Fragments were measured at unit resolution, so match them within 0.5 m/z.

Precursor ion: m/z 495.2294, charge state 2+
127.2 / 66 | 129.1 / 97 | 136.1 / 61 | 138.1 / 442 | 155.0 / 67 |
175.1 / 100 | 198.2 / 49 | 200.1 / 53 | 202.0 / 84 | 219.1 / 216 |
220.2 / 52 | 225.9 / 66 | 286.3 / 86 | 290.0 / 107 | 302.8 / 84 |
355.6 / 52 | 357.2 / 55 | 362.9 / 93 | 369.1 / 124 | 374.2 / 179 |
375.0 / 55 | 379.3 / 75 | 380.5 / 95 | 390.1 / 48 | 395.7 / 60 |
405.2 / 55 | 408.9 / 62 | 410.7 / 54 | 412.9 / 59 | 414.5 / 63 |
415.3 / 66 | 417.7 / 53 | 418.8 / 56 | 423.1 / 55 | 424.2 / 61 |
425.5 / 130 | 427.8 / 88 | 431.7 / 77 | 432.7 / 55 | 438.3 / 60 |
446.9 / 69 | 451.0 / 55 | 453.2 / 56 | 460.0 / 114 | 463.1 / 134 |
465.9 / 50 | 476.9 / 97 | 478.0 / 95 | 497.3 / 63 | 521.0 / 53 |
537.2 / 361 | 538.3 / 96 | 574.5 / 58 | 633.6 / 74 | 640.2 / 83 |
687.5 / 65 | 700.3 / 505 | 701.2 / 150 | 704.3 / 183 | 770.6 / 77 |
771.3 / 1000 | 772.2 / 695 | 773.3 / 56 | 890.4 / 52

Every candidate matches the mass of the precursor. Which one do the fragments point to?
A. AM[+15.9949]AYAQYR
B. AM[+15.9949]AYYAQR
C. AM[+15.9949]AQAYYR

Option B. Matched fragment ions of the b and y series: 9 for A, 11 for B and 7 for C.

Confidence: secure
Annotation: {"imm. Y": 136.1, "y1": 175.1, "b2-17": 202.0, "b2": 219.1, "b3": 290.0, "y3-17": 357.2, "y3": 374.2, "y3 13C": 375.0, "b4": 453.2, "y4": 537.2, "y4 13C": 538.3, "y5": 700.3, "y5 13C": 701.2, "y6": 771.3}